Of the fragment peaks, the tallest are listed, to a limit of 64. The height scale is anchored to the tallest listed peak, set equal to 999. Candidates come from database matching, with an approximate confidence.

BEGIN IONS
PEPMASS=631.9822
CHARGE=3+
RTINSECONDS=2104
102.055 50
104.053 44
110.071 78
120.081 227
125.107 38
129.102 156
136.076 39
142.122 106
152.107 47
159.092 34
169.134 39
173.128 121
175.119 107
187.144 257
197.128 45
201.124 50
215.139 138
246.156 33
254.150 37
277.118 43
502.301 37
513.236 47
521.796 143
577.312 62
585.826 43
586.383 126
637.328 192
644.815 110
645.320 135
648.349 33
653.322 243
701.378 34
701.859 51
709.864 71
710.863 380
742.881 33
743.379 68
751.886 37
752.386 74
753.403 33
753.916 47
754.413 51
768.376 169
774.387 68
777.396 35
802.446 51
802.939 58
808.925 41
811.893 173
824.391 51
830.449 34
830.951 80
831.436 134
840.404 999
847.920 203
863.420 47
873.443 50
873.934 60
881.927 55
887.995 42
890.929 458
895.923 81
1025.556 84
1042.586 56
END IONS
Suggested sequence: LTGSDFCQPMLDIAARR - near certain
PTMs: none
Molecular formula: C80H132N24O25S2
Monoisotopic mass: 1892.9237 Da
Explained intensity: 57%
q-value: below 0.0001
Neutral mass: 1892.925 Da
Residues the ladder does not order: P9-D12, I13-R16
Peak identities: 840.404 (y15++), 890.929 (y16++), 710.863 (y12++), 187.144 (a2), 120.081 (imm(F)), 637.328 (y11++), 811.893 (y14++), 768.376 (y13++), 521.796 (y9++), 215.139 (b2), 586.383 (y5), 175.119 (y1), 1025.556 (y9-NH3), 577.312 (y10-NH3++), 1042.586 (y9), 881.927 (y16-H2O++), 701.859 (y12-H2O++), 197.128 (b2-H2O), 104.053 (imm(M)), 585.826 (y10++), 254.150 (b3-H2O)

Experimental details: Sampled organism(s): Akkermansia muciniphila ATCC BAA-835. Recorded for this sample: strain: MucT (ATCC BAA-835); material: cells; medium: basal medium; treatment: vehicle control; time: 21 h. The digest was prepared with trypsin. The instrument was Orbitrap Exploris 480, and the fragmentation method was HCD.